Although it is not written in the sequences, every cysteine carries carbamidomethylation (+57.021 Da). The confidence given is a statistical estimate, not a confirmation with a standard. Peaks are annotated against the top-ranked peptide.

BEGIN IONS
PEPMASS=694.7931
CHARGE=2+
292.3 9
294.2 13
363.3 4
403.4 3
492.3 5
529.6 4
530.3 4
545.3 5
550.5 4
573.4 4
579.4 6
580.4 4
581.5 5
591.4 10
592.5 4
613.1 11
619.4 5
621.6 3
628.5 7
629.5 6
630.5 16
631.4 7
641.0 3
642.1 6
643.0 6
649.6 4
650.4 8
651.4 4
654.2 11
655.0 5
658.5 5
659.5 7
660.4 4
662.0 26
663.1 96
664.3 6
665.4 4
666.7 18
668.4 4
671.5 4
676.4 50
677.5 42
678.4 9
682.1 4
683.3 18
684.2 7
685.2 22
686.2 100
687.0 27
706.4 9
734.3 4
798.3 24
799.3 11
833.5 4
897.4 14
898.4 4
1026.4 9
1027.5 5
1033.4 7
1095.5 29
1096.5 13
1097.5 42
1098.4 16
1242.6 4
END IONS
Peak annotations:
292.3,b2
294.2,y2
363.3,b3
492.3,b4
573.4,b5-H2O
591.4,b5
592.5,b5 iso1
683.3,y5
684.2,y5 iso1
686.2,p-H2O²⁺
706.4,b6
798.3,y6
799.3,y6 iso1
897.4,y7
898.4,y7 iso1
1026.4,y8
1027.5,y8 iso1
1095.5,b9
1096.5,b9 iso1
1097.5,y9
1098.4,y9 iso1
1242.6,b10
Likeliest peptide: YKAEVDCDNM(ox)K
Probability: 99%
Elemental formula: C56H89N15O22S2; Mass error: -2.3 ppm; Cleavages seen: 7 of 10; From protein: Vacuolar protein sorting-associated protein 13C (CGI_10026852, K1QCU7); Position in protein: 48-58; Organism: Magallana gigas; Neutral mass: 1387.572 Da

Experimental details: This one is from Magallana gigas. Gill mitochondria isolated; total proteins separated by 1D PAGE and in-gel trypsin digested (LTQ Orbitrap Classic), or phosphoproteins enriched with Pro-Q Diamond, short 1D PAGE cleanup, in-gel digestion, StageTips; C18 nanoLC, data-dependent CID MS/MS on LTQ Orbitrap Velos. The sample: material: gill mitochondria; extract: phosphoprotein-enriched mitochondrial proteins. Proteolysis: trypsin. Expect fragment mass errors of up to 0.5 m/z.